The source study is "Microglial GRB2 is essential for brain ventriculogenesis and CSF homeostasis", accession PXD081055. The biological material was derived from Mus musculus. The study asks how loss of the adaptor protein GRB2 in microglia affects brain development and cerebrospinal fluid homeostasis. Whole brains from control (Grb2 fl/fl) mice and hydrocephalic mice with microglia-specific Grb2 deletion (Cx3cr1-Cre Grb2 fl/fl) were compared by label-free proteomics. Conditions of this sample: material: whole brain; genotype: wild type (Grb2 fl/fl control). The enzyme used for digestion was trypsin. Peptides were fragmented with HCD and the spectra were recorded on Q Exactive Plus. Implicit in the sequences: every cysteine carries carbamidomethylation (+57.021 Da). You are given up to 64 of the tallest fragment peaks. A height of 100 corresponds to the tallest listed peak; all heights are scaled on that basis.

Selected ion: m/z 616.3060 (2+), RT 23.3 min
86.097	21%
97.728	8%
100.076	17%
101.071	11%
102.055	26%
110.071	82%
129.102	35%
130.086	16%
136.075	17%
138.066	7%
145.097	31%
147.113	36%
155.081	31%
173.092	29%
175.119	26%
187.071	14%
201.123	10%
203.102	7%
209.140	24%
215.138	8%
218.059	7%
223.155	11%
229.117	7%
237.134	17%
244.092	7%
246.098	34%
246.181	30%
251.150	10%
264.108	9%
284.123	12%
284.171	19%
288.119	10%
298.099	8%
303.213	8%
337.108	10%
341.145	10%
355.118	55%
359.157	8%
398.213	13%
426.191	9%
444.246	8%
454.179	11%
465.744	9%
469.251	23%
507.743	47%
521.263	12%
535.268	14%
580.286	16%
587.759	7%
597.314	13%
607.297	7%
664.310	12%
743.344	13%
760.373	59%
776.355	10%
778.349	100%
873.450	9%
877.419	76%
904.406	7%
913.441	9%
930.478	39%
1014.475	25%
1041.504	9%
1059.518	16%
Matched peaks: 86.097 is immonium L/I | 101.071 is immonium Q | 102.055 is immonium E | 110.071 is immonium H | 129.102 is y1-H2O | 130.086 is y1-NH3 | 136.075 is immonium Y | 145.097 is a2 | 147.113 is y1 | 155.081 is b2-H2O | 173.092 is b2 | 187.071 is internal EG | 284.123 is b3-H2O | 284.171 is y2 | 288.119 is internal TEG | 341.145 is b4-H2O | 359.157 is b4 | 398.213 is y3 | 465.744 is y8++ | 469.251 is y4 | 521.263 is y9-H2O++ | 580.286 is y5-NH3 | 597.314 is y5 | 607.297 is precursor-H2O++ | 743.344 is y6-NH3 | 760.373 is y6 | 873.450 is y7 | 930.478 is y8 | 1041.504 is y9-H2O | 1059.518 is y9
Proposed peptide: ATEGLYQANHK
Reliability: confident, 99%
Other candidates: none
Formula: C53H82N16O18
Mass error: -1.5 ppm
Matched intensity: 50%
Cleavages seen: 9 of 10
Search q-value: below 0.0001
Species: Mus musculus
Neutral mass: 1230.597 Da
Order not shown by the fragments: A1-T2